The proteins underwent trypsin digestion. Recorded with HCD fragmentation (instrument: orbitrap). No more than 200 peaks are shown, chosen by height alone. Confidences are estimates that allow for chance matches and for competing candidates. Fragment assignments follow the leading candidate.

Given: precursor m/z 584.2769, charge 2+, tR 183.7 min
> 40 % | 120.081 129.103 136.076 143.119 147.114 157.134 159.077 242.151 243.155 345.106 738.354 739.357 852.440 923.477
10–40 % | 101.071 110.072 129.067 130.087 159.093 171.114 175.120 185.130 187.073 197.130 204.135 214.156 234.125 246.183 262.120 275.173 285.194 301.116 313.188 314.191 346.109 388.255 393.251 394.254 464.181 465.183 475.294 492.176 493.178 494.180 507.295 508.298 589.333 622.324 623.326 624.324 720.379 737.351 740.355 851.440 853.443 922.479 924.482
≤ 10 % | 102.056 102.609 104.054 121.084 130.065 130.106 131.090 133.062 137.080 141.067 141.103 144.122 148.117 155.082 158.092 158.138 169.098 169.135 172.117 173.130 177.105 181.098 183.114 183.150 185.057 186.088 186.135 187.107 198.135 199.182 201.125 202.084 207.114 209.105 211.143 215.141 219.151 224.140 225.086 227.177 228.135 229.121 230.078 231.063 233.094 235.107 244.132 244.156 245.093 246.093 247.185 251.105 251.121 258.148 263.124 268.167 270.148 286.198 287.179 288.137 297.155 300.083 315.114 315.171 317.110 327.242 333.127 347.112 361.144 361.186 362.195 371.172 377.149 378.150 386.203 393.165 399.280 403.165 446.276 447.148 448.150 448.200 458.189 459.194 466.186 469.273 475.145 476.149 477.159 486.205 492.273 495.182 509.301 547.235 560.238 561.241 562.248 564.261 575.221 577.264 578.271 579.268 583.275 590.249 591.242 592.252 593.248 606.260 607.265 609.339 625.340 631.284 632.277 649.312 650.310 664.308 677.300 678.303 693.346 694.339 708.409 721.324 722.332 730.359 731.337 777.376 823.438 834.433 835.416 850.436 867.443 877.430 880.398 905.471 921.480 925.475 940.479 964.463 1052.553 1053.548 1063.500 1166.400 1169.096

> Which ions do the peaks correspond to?
* 242.151 = LAG internal
* 159.077 = a2+
* 120.081 = imm. F
* 147.114 = y1+
* 129.103 = y1-H2O+
* 187.073 = b2+
* 275.173 = y3+
* 720.379 = y7+
* 204.135 = y2+
* 589.333 = y6+
* 130.087 = y1-NH3+
* 301.116 = b3+
* 475.294 = y5+
* 388.255 = y4+
* 333.127 = MNS internal
* 867.443 = y8+
* 315.171 = NSL internal
* 104.054 = imm. M
* 315.114 = MNS-H2O internal
* 130.106 = y1-H2O+ 13C
* 121.084 = imm. F 13C
* 148.117 = y1+ 13C
* 386.203 = NSLA internal
* 297.155 = NSL-H2O internal
* 964.463 = y9-NH3+
* 131.090 = y1-NH3+ 13C
* 258.148 = y3-NH3+
* 187.107 = y2-NH3+

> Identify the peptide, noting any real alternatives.
DANFMNSLAGK
Estimated probability: 99%
Other contenders: none close

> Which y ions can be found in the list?
y1, y2, y3, y4, y5, y6, y7 and y8.

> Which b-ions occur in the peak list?
b2 and b3.

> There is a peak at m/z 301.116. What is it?
The peak at m/z 301.116 comes from b3+, that is, the first 3 residues (DAN), charge 1+.

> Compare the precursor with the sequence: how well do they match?
Error +0.2 ppm vs. calculated m/z 584.2768.